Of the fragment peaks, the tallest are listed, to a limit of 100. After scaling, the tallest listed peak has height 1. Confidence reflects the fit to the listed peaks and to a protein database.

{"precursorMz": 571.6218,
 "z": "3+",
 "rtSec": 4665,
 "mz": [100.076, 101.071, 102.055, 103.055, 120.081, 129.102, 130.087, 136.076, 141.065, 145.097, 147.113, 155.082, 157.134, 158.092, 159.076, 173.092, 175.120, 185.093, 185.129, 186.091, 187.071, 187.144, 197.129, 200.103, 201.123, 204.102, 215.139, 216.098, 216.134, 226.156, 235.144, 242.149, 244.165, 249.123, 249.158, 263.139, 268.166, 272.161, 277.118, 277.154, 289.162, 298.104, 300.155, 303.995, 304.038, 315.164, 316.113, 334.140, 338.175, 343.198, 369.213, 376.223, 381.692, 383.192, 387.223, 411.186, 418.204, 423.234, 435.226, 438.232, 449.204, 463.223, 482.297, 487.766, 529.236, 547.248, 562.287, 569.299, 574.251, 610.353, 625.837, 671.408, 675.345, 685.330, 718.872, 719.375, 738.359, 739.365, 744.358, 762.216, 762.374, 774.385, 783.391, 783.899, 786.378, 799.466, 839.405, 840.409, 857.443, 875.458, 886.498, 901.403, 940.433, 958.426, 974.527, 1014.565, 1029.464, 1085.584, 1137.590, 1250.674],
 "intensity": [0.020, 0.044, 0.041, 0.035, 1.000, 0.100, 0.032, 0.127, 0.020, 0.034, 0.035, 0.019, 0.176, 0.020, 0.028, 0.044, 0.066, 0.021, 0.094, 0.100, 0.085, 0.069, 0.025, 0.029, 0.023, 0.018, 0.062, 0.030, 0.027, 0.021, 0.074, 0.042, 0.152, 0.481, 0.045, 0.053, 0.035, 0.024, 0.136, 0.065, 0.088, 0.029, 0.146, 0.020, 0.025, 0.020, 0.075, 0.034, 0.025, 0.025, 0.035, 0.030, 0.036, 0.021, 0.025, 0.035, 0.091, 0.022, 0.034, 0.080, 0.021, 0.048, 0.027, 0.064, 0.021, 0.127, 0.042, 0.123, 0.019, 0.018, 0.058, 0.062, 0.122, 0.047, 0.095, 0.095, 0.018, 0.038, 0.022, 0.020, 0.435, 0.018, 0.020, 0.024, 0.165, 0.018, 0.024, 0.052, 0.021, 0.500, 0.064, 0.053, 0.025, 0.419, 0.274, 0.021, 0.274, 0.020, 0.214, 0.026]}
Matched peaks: 175.120: y1 +R, 289.162: y3 +GG, 418.204: y4 +E, 547.248: y5 +E, 675.345: y6 +K, 338.175: y6²⁺, 762.374: y7 +S, 381.692: y7²⁺, 875.458: y8 +L, 438.232: y8²⁺, 974.527: y9 +V, 487.766: y9²⁺, 1137.590: y10 +Y, 569.299: y10²⁺, 1250.674: y11 +I, 625.837: y11²⁺, 718.872: y13²⁺ +GE, 783.391: y14²⁺ +E, 277.118: b2 +FE, 334.140: b3 +G, 158.092: y1-NH3, 529.236: y5-H2O, 744.358: y7-H2O, 857.443: y8-H2O, 774.385: y14-H2O²⁺, 249.123: a2, 159.076: internal EG-CO, 187.071: internal EG, 201.123: internal LS, 216.134: internal SK, 235.144: internal YV-CO, 249.158: internal IY-CO, 263.139: internal YV, 277.154: internal IY, 298.104: internal EGE-H2O, 300.155: internal GEI, 316.113: internal EGE, 376.223: internal IYV, 102.055: imm. E, 120.081: imm. F, 136.076: imm. Y, 719.375: y13²⁺ iso1, 783.899: y14²⁺ iso1
Matches:
  FEGEIYVLSKEEGGR | 0.99
Mods: none
Calculated mass: 1711.8417 Da
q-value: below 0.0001
Protein: Elongation factor Tu (tuf, A0AAI8QHM7)
Organism: Helicobacter cinaedi
Order taken from the database: none
Apparently also in the isolation window: IAGDTDFFTR/2 at m/z 571.78, with 185.129: b2, 242.149: b3, 423.234: y3, 685.330: y5, 786.378: y6, 901.403: y7, 958.426: y8, 1029.464: y9

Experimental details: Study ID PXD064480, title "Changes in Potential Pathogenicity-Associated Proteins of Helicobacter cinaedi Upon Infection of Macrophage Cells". Source species: Helicobacter cinaedi CCUG 18818 = ATCC BAA-847. Experimental condition: strain: ATCC BAA-847. Enzyme used for proteolysis: trypsin. Data acquired on Q Exactive HF.